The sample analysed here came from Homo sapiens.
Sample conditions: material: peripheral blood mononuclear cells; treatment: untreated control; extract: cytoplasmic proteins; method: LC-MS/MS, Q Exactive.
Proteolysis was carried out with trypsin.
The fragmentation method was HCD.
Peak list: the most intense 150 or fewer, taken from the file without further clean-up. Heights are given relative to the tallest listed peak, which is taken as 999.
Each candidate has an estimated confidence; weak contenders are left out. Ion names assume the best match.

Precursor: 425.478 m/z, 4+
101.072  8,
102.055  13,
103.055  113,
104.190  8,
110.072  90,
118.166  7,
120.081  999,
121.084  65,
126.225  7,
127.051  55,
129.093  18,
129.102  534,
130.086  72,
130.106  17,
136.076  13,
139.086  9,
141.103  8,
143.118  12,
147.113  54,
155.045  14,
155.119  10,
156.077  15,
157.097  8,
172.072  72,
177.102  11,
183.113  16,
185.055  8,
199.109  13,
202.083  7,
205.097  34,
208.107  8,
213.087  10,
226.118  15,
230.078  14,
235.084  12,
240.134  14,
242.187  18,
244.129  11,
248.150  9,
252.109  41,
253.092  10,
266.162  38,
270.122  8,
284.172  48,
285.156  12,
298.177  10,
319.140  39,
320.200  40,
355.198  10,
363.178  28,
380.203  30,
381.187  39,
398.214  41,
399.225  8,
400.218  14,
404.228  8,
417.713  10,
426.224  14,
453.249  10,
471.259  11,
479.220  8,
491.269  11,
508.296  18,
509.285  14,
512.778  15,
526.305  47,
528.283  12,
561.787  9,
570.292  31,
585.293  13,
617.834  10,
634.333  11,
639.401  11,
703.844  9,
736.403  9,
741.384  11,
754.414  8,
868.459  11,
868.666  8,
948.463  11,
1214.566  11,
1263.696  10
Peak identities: 110.072 -> imm(H), 120.081 -> imm(F), 121.084 -> imm(F) isotope, 129.102 -> y1-18, 130.086 -> y1-17, 130.106 -> y1-18 isotope, 147.113 -> y1, 157.097 -> int(GV), 172.072 -> int(GN), 177.102 -> a2, 202.083 -> int(ND-28), 205.097 -> b2, 230.078 -> int(ND), 242.187 -> int(LK), 244.129 -> int(KN[Deamidated]), 252.109 -> int(NH), 266.162 -> y2-18, 284.172 -> y2, 285.156 -> int(GNL), 319.140 -> b3, 320.200 -> y5^2+, 380.203 -> y3-18, 381.187 -> y3-17, 398.214 -> y3, 400.218 -> int(KN[Deamidated]GV), 471.259 -> int(NLKN[Deamidated]), 508.296 -> y4-18, 509.285 -> y4-17, 512.778 -> y9^2+, 526.305 -> y4, 561.787 -> y10-17^2+, 570.292 -> y10^2+, 634.333 -> y11^2+, 639.401 -> y5, 736.403 -> y6-18, 754.414 -> y6, 868.459 -> y7
Plausible peptides: {"FGNLKN[Deamidated]GVNDIKNHK": "99%"}
Measured neutral mass: 1697.883 Da | Order taken from the database: F1-G2, G7-V8